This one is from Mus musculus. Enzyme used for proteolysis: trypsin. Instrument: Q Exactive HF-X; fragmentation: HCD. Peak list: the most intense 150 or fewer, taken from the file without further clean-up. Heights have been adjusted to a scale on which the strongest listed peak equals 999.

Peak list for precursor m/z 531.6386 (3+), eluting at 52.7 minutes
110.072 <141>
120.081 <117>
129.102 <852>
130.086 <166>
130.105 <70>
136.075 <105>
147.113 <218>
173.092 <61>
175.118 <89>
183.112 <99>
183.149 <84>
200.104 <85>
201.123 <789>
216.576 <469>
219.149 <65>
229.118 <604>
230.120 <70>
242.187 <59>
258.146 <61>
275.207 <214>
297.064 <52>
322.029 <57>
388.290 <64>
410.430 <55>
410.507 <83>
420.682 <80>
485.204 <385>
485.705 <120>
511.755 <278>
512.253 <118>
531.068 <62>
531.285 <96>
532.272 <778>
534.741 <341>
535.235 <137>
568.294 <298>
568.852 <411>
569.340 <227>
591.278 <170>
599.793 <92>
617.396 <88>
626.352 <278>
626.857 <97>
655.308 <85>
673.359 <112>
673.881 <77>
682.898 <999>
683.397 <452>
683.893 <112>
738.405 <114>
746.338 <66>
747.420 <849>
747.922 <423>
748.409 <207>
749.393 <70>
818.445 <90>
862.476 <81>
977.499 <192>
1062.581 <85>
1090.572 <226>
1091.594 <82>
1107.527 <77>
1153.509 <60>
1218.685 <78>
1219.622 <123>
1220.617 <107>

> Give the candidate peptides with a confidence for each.
VELDSRYLSAALKK - almost certain

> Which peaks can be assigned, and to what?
{"682.898": "y12^2", "129.102": "y1-18", "747.420": "y13^2", "201.123": "a2", "229.118": "b2", "683.397": "y12^2 isotope", "747.922": "y13^2 isotope", "626.352": "y11^2", "147.113": "y1", "275.207": "y2", "130.086": "y1-17", "683.893": "y12^2 2nd isotope", "136.075": "immonium Y", "626.857": "y11^2 isotope", "617.396": "y6", "130.105": "y1-18 isotope", "230.120": "b2 isotope", "388.290": "y3", "242.187": "int LK"}

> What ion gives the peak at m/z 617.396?
The m/z 617.396 peak is y6, meaning the last 6 residues (SAALKK), charge 1+.